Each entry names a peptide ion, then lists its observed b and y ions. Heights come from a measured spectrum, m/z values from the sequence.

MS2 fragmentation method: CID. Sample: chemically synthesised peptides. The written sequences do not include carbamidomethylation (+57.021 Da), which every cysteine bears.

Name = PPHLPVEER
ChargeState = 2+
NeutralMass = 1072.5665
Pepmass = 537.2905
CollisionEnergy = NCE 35
Product m/z	abundance	Annotation
175.119	6.0	y1
195.113	3.0	b2
223.132	9.0	b4++
304.162	24.0	y2
332.172	1.0	b3
371.708	2.0	y6++
440.238	100.0	y7++
445.256	15.0	b4
450.235	1.0	b8++
488.764	38.0	y8++
629.325	72.0	y5
742.409	14.0	y6
770.420	21.0	b7
879.468	11.0	y7
899.462	6.0	b8
976.521	2.0	y8
//

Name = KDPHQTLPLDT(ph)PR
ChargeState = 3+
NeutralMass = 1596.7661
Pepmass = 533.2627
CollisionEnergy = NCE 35
Product m/z	abundance	Annotation
171.095	2.0	b3++
175.119	9.0	y1
227.096	2.0	y3++
239.624	4.0	b4++
244.129	10.0	b2
272.172	40.0	y2
303.653	7.0	b5++
341.182	9.0	b3
354.177	22.0	b6++
389.678	65.0	y6++
410.719	98.0	b7++
446.220	15.0	y7++
453.186	11.0	y3
459.246	22.0	b8++
478.241	7.0	b4
496.744	10.0	y8++
515.788	50.0	b9++
560.774	3.0	y9++
568.213	6.0	y4
573.301	7.0	b10++
606.299	25.0	b5
629.303	9.0	y10++
663.808	4.0	b11++
677.829	27.0	y11++
681.297	17.0	y5
707.347	9.0	b6
712.334	8.0	b12++
735.343	20.0	y12++
778.349	100.0	y6
820.431	27.0	b7
891.434	3.0	y7
917.484	2.0	b8
992.481	2.0	y8
//

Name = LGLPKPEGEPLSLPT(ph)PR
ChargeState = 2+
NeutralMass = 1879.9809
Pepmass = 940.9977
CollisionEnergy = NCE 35
Product m/z	abundance	Annotation
272.172	20.0	y2
284.197	5.0	b3
381.250	9.0	b4
453.186	7.0	y3
461.256	36.0	b9++
480.749	3.0	y8++
509.345	43.0	b5
509.782	10.0	b10++
545.271	3.0	y9++
550.238	32.0	y4
566.324	2.0	b11++
573.781	9.0	y10++
606.397	11.0	b6
609.840	13.0	b12++
638.303	26.0	y11++
663.323	19.0	y5
666.382	9.0	b13++
686.829	13.0	y12++
714.909	13.0	b14++
735.440	22.0	b7
750.355	85.0	y6
792.461	13.0	b8
799.403	100.0	y14++
805.415	18.0	b15++
855.945	18.0	y15++
863.439	19.0	y7
884.456	40.0	y16++
921.504	20.0	b9
960.491	30.0	y8
1018.557	6.0	b10
1089.534	5.0	y9
1131.641	8.0	b11
1146.555	13.0	y10
1218.673	5.0	b12
1275.598	20.0	y11
1331.757	36.0	b13
1372.651	46.0	y12
1500.746	2.0	y13
1597.799	3.0	y14
1609.824	11.0	b15
1706.876	5.0	b16
//

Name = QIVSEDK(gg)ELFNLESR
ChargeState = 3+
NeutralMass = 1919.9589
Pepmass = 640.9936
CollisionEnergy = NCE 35
Product m/z	abundance	Annotation
196.100	5.0	y3++
242.150	6.0	b2
262.151	34.0	y2
309.664	3.0	y5++
341.218	4.0	b3
383.198	14.0	y6++
391.194	48.0	y3
439.740	11.0	y7++
504.278	55.0	y4
522.254	7.0	b8++
557.293	4.0	b5
578.796	3.0	b9++
618.321	87.0	y5
625.330	19.0	y9++
652.330	3.0	b10++
672.320	5.0	b6
682.844	26.0	y10++
709.352	2.0	b11++
747.365	20.0	y11++
765.389	100.0	y6
790.881	54.0	y12++
830.415	13.0	b13++
840.415	60.0	y13++
878.473	28.0	y7
896.957	4.0	y14++
1007.516	11.0	y8
1043.500	1.0	b8
//

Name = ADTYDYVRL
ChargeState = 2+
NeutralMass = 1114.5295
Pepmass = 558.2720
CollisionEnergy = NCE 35
Product m/z	abundance	Annotation
187.071	5.6	b2
275.671	2.2	y4++
288.203	45.6	y2
333.184	1.1	y5++
387.271	26.7	y3
414.716	4.4	y6++
451.182	10.0	b4
465.240	32.2	y7++
492.725	44.4	b8++
522.753	15.6	y8++
550.335	100.0	y4
566.209	5.6	b5
665.362	81.1	y5
729.273	15.6	b6
828.341	48.9	b7
929.473	23.3	y7
984.442	11.1	b8
//

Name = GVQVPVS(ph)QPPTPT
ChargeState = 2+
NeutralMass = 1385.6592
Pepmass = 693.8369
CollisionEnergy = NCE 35
Product m/z	abundance	Annotation
217.118	6.0	y2
285.156	25.0	b3
318.166	1.0	y3
384.224	41.0	b4
481.277	2.0	b5
512.271	48.0	y5
580.345	19.0	b6
640.330	11.0	y6
807.328	13.0	y7
875.402	25.0	b8
906.397	8.0	y8
972.455	3.0	b9
1003.450	100.0	y9
1102.518	5.0	y10
1170.555	15.0	b11
//

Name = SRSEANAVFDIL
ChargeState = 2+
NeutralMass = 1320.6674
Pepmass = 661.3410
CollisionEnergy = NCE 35
Product m/z	abundance	Annotation
245.186	4.0	y2
360.213	2.0	y3
408.204	4.0	b8++
460.215	1.0	b4
481.738	2.0	b9++
507.281	13.0	y4
531.252	3.0	b5
539.252	34.0	b10++
595.794	100.0	b11++
606.350	4.0	y5
645.295	3.0	b6
716.332	8.0	b7
815.401	31.0	b8
962.469	12.0	b9
1077.496	22.0	b10
1078.542	8.0	y10
1190.580	1.0	b11
//

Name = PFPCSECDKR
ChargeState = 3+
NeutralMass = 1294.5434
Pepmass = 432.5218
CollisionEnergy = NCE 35
Product m/z	abundance	Annotation
175.119	10.0	y1
245.128	11.0	b2
289.639	1.0	y4++
303.214	7.0	y2
354.161	1.0	y5++
397.677	16.0	y6++
418.241	6.0	y3
477.692	2.0	y7++
502.212	2.0	b4
526.218	100.0	y8++
561.223	7.0	b9++
599.753	10.0	y9++
794.346	1.0	y6
//

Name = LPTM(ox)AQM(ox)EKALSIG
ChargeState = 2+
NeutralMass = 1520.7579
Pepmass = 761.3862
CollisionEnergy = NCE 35
Product m/z	abundance	Annotation
276.155	3.6	y3
312.192	1.8	b3
389.239	3.6	y4
459.227	8.9	b4
460.277	3.6	y5
496.758	1.8	y9++
530.264	8.9	b5
531.752	7.1	b9++
567.270	37.5	b10++
588.372	12.5	y6
605.794	7.1	y11++
623.812	37.5	b11++
656.318	3.6	y12++
658.323	100.0	b6
667.328	55.4	b12++
704.844	21.4	y13++
717.414	16.1	y7
723.870	85.7	b13++
805.358	16.1	b7
864.450	7.1	y8
934.401	32.2	b8
992.508	5.4	y9
1062.496	14.3	b9
1063.545	14.3	y10
1133.533	12.5	b10
1210.581	3.6	y11
1246.617	26.8	b11
1311.628	5.4	y12
1333.649	5.4	b12
//

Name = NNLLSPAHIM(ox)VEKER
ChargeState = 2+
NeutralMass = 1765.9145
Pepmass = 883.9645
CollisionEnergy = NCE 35
Product m/z	abundance	Annotation
342.177	45.7	b3
432.257	17.4	y3
455.261	19.6	b4
480.767	4.3	b9++
529.277	6.5	y8++
542.293	8.7	b5
561.299	13.0	y4
564.795	4.3	y9++
603.819	4.3	b11++
613.322	30.4	y10++
639.346	8.7	b6
656.838	28.3	y11++
660.367	10.9	y5
668.340	4.3	b12++
710.383	6.5	b7
713.380	28.3	y12++
769.922	17.4	y13++
807.403	21.7	y6
826.943	19.6	y14++
847.442	23.9	b8
920.487	21.7	y7
960.526	21.7	b9
1057.546	19.6	y8
1107.562	6.5	b10
1128.583	6.5	y9
1206.630	6.5	b11
1225.636	100.0	y10
1312.668	65.2	y11
1335.673	10.9	b12
1425.752	13.0	y12
1463.767	4.3	b13
//

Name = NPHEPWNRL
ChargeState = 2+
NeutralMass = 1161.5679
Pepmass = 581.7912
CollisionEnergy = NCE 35
Product m/z	abundance	Annotation
476.243	100.0	y7++
478.204	1.0	b4
516.244	2.0	b8++
524.770	2.0	y8++
685.378	12.0	y5
814.421	3.0	y6
//

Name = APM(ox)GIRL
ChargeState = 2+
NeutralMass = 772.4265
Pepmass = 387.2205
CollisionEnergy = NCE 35
Product m/z	abundance	Annotation
169.097	5.0	b2
288.203	6.0	y2
303.176	20.0	y5++
316.133	1.0	b3
321.673	9.0	b6++
351.702	100.0	y6++
373.154	3.0	b4
401.287	2.0	y3
458.309	20.0	y4
486.238	2.0	b5
605.344	21.0	y5
702.397	1.0	y6
//

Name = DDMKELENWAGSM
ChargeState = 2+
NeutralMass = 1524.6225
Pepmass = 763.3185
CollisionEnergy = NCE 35
Product m/z	abundance	Annotation
237.090	4.2	y2
294.112	9.5	y3
362.102	3.2	b3
365.149	12.6	y4
431.187	2.1	b7++
488.208	1.1	b8++
490.197	5.3	b4
551.228	27.4	y5
581.248	7.4	b9++
582.771	3.2	y10++
616.766	18.9	b10++
619.239	13.7	b5
645.277	15.8	b11++
648.292	22.1	y11++
665.271	54.7	y6
688.793	100.0	b12++
705.805	15.8	y12++
732.323	51.6	b6
794.314	31.6	y7
861.366	65.3	b7
907.398	11.6	y8
975.409	24.2	b8
1036.440	12.6	y9
1161.488	37.9	b9
1164.535	5.3	y10
1232.525	52.6	b10
1289.547	11.6	b11
1376.579	7.4	b12
//

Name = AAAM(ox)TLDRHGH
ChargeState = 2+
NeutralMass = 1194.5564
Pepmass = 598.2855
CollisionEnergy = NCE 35
Product m/z	abundance	Annotation
213.098	14.3	y2
350.157	7.1	y3
423.711	14.3	b8++
462.202	14.3	b5
492.240	28.6	b9++
506.258	100.0	y4
520.751	71.4	b10++
527.248	50.0	y9++
562.767	35.7	y10++
575.286	21.4	b6
621.285	28.6	y5
690.313	28.6	b7
734.369	21.4	y6
835.417	35.7	y7
846.414	14.3	b8
983.473	28.6	b9
1040.494	57.1	b10
//